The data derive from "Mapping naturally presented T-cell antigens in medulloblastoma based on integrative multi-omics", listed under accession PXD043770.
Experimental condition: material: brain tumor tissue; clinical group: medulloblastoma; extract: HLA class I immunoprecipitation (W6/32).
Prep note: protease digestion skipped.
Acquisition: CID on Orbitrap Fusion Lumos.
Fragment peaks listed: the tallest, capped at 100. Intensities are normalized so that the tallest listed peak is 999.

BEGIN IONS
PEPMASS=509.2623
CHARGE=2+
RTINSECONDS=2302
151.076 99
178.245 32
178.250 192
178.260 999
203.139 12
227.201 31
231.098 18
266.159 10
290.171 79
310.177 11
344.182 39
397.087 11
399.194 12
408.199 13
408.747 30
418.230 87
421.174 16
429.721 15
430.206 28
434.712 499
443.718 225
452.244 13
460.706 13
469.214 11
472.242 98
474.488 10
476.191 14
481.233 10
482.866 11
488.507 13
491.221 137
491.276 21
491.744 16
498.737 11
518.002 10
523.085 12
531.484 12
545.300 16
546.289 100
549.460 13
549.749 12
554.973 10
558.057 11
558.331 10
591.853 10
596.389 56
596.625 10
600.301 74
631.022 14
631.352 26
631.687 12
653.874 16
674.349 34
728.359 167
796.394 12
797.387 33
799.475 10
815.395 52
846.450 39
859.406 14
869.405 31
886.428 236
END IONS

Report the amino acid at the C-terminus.
Leucine or isoleucine, i.e. L/I.

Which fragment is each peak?
y2 +AL 203.139, y3 +S 290.171, y4 +Q 418.230, y5 +Q 546.289, y6 +Q 674.349, b2 +TE 231.098, b3 +I 344.182, b4 +Q 472.242, b5 +Q 600.301, b6 +Q 728.359, b7 +S 815.395, b8 +A 886.428, b7-H2O 797.387, b8-NH3 869.405

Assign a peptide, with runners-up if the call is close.
1. TEIQQQSAL	very high, 99%

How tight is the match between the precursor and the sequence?
The deviation from the calculated m/z of 509.2642 is -3.7 ppm.